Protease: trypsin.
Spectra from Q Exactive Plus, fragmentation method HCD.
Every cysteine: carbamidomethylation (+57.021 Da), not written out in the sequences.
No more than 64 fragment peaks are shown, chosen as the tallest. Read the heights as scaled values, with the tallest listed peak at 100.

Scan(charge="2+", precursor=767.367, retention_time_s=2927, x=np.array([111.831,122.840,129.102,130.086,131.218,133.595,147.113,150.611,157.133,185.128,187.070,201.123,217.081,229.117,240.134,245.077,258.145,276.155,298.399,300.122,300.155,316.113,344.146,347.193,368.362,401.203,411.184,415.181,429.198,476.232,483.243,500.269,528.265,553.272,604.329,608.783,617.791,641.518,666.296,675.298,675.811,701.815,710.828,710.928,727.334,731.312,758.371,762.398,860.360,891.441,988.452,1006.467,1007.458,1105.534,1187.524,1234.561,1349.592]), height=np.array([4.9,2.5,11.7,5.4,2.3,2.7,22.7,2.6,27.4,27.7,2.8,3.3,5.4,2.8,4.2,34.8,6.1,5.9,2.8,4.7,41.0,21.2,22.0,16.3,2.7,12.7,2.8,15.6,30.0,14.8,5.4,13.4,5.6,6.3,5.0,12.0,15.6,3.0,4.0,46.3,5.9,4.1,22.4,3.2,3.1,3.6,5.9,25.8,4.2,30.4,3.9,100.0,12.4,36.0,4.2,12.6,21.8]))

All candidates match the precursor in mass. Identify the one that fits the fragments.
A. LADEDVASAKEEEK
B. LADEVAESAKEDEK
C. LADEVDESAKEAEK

Choice C (LADEVDESAKEAEK).

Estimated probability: 99%
Interpreted peaks:
1006.467	y9+
300.155	b3+
1105.534	y10+
245.077	int DE
891.441	y8+
429.198	b4+
185.128	b2+
157.133	a2+
762.398	y7+
147.113	y1+
710.828	y13++
344.146	int DEV
1349.592	y12+
316.113	int ADE
347.193	y3+
415.181	int ADEV
617.791	y11++
476.232	y4+
500.269	a5+
401.203	a4+
608.783	y11-H2O++
129.102	y1-H2O+
553.272	y10++
258.145	y2-H2O+
276.155	y2+
528.265	b5+
130.086	y1-NH3+
217.081	int ES
604.329	y5+
701.815	y13-H2O++
666.296	y12-H2O++
988.452	y9-H2O+
201.123	int EV-CO
187.070	int AD
229.117	int EV
411.184	b4-H2O+